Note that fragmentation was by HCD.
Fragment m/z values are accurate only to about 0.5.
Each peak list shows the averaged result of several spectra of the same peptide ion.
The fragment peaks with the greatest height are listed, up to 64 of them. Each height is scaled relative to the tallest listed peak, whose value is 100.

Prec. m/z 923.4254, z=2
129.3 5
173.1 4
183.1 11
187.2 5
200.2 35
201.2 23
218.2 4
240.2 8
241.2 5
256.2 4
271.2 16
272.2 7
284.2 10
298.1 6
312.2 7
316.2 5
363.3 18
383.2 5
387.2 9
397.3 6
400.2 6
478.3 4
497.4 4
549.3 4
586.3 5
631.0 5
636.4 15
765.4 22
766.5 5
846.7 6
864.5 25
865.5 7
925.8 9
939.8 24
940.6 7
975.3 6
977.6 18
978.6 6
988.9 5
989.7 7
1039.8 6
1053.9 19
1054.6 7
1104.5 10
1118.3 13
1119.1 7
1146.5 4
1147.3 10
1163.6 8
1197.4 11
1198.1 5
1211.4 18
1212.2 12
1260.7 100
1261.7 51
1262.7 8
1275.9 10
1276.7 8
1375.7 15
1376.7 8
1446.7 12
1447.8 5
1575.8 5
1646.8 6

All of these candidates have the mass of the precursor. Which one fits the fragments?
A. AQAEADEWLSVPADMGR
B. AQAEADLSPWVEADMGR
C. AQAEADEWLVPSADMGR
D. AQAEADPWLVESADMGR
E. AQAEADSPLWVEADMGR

D, that is, AQAEADPWLVESADMGR.

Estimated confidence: 99%
What each peak is:
1260.7: y11
1261.7: y11 M+1
200.2: b2
864.5: y8
765.4: y7
363.3: y3
977.6: y9
271.2: b3
1375.7: y12
636.4: y6
1446.7: y13
183.1: b2-NH3
1376.7: y12 M+1
1163.6: y10
865.5: y8 M+1
400.2: b4
1646.8: y15
978.6: y9 M+1
766.5: y7 M+1
1447.8: y13 M+1
383.2: b4-NH3
1575.8: y14
631.0: y11++
586.3: b6
478.3: y4
1146.5: y10-NH3
549.3: y5